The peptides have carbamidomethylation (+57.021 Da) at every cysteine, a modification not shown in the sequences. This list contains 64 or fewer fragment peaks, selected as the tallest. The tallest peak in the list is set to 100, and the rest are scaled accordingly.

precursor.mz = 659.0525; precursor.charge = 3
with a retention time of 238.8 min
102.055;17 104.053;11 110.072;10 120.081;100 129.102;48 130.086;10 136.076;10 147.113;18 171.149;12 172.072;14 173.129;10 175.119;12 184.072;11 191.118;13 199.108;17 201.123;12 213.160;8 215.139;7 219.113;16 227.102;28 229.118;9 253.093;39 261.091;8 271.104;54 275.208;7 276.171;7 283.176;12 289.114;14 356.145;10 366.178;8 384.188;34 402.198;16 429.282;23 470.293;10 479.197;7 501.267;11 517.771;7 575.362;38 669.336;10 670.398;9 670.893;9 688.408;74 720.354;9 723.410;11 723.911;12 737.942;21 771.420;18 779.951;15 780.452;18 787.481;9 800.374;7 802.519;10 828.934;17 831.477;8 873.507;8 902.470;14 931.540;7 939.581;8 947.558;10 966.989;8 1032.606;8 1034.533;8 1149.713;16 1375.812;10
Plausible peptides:
1) (carb)-GTSIVVPEPLHFLLPGKK (prob. 0.99)
Formula: C93H151N23O24 | Matched intensity: 63% | Protein's organism: Homo sapiens | Neutral mass: 1974.136 Da
Peak identities: y(1)+ 147.113; y(2)+ 275.208; y(4)+ 429.282; y(7)+ 802.519; y(8)+ 939.581; y(8)++ 470.293; y(10)+ 1149.713; y(10)++ 575.362; y(12)+ 1375.812; y(12)++ 688.408; y(13)++ 737.942; y(14)++ 787.481; b(3)+ 289.114; b(4)+ 402.198; b(5)+ 501.267; y(1)-H2O+ 129.102; y(1)-NH3+ 130.086; b(2)-H2O+ 184.072; b(3)-H2O+ 271.104; b(4)-H2O+ 384.188; int SI-CO 173.129; int PE-CO 199.108; int SI 201.123; int IV 213.160; int PE 227.102; int PGK 283.176; E immonium 102.055; H immonium 110.072; F immonium 120.081

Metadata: The sample was taken from Homo sapiens. Conditions of this sample: material: cell line; strain: SNU119. The digest was prepared with trypsin. For these spectra the fragmentation method was HCD.